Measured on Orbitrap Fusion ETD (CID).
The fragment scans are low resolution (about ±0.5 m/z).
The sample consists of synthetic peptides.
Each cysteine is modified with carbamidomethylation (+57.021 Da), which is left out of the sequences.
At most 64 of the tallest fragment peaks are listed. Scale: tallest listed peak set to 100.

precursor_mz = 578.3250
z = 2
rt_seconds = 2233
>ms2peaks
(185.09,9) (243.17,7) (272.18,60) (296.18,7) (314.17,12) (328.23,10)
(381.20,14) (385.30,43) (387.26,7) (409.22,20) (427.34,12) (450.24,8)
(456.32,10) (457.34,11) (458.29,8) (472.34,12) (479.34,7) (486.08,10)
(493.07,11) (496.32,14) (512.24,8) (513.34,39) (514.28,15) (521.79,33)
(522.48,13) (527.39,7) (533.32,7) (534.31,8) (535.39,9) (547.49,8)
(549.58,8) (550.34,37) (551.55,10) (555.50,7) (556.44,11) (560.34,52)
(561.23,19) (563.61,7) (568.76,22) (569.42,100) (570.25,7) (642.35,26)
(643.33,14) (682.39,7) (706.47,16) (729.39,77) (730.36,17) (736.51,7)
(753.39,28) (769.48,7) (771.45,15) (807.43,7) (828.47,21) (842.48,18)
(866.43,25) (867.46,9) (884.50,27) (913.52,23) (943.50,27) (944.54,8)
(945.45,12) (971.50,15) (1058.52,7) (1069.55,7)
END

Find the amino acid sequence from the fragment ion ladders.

The uncharged mass of the precursor at m/z 578.3250 (2+) is 1154.635 Da.

The y series is read from the C-terminus and starts from water plus a proton (19.018):
y2 272.18: +253.16 = maybe P + R; order not shown
y3 385.30: +113.12 = L/I
y4 456.32: +71.02 = A
y5 513.34: +57.02 = G
y6 642.35: +129.01 = E
y7 729.39: +87.04 = S
y8 842.48: +113.09 = L/I
y9 913.52: +71.04 = A
What is left from the last y ion to MH+: 242.12 = maybe E + L/I, or K/Q + N; order not shown

b ladder from the N-terminus, baseline proton = 1.007:
b2 243.17: +242.16 = maybe E + L/I, or K/Q + N; order not shown
b3 314.17: +71.00 = A
b4 427.34: +113.17 = L/I
b ion 771.45: +344.11 = an unresolved gap
b ion 884.50: +113.05 = L/I
Last b ion to whole peptide (MH+, less water): 253.13 = maybe P + R; order not shown

Combined: [242.16]ALSEGAL[253.16]. These steps give only the mass of each gap. Any L could be I.

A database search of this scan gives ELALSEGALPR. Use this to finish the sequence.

242.16: EL, 242.127 by calculation
253.16: PR, 253.154 by calculation
Whole peptide: calculated 1154.630 Da, measured 1154.635.

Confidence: confident
Ions assigned: 569.42 parent-H2O²⁺, 729.39 y7, 272.18 y2, 385.30 y3, 513.34 y5, 753.39 b8-H2O, 884.50 b9, 642.35 y6, 866.43 b9-H2O, 913.52 y9, 409.22 b4-H2O, 842.48 y8, 730.36 y7 iso1, 771.45 b8, 496.32 b5-H2O or y5-NH3, 314.17 b3, 427.34 b4, 457.34 y9²⁺, 456.32 y4, 867.46 b9-H2O iso1, 682.39 b7-H2O, 243.17 b2, 296.18 b3-H2O